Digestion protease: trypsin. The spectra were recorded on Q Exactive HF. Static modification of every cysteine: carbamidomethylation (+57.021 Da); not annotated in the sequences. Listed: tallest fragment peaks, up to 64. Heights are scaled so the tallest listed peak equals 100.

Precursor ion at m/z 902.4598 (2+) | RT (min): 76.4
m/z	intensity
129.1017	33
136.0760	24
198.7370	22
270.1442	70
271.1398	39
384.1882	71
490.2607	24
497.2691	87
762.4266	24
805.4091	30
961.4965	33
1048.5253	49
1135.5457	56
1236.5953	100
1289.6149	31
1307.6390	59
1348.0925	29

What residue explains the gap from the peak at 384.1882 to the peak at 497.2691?
Delta = 113.0809; match: leucine or isoleucine (L/I) (residue mass 113.0841).

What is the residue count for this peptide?
18 residues in total.

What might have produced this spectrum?
1. [Acetyl]-AGVNLATSSGVDLSSEVR, 99%

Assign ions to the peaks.
270.1442 → b3
271.1398 → internal-GVN
384.1882 → b4
490.2607 → y4
497.2691 → b5
805.4091 → y7
961.4965 → y9
1048.5253 → y10
1135.5457 → y11
1236.5953 → y12
1289.6149 → y13-H2O
1307.6390 → y13

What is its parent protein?
Dolichyl-phosphate-mannose--protein mannosyltransferase (ASPBRDRAFT_673745, A0A1L9UN27), residues 2 to 19.

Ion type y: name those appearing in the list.
y4, y7, y9, y10, y11, y12 and y13.

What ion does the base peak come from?
The peak at m/z 1236.5953 is assigned to y12, which represents the last 12 residues (TSSGVDLSSEVR), charge 1+.